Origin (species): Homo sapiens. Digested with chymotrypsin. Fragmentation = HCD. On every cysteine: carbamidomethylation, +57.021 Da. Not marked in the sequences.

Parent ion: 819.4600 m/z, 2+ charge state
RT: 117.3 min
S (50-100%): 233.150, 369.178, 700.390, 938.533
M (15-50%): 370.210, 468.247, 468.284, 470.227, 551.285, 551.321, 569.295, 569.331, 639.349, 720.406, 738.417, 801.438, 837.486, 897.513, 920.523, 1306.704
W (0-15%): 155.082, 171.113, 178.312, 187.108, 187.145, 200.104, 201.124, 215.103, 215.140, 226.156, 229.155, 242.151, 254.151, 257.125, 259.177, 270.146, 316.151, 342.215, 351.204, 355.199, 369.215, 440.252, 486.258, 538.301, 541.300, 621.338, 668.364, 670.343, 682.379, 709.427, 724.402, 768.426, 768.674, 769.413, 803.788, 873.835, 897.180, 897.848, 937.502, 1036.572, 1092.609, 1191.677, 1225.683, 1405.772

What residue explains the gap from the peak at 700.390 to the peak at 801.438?
The interval measures 101.048 and matches threonine (T), residue mass 101.048.

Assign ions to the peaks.
155.082 → internal-PG
171.113 → b2
187.108 → internal-VN(deam)-CO
200.104 → internal-AQ
201.124 → internal-TV
215.103 → internal-VN(deam)
215.140 → y2-H2O
233.150 → y2
242.151 → b3
254.151 → internal-PGV
257.125 → internal-GAQ
270.146 → internal-PAT
316.151 → internal-N(deam)VT
342.215 → a4
355.199 → internal-VTPG
369.178 → internal-PGVN(deam)
369.215 → internal-PATV
370.210 → b4
468.247 → internal-PGVN(deam)V
468.284 → internal-PATVV
538.301 → b6
569.295 → internal-PGVN(deam)VT
569.331 → internal-PATVVT
621.338 → b7-H2O
639.349 → b7
682.379 → y7-H2O
700.390 → y7
720.406 → b8-H2O
738.417 → b8
801.438 → y8
837.486 → b9
920.523 → b10-H2O
938.533 → b10
1092.609 → b12
1191.677 → b13
1306.704 → b14
1405.772 → b15

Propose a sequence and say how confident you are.
- LGAQPATVVTPGVN(deam)VTL, 0.99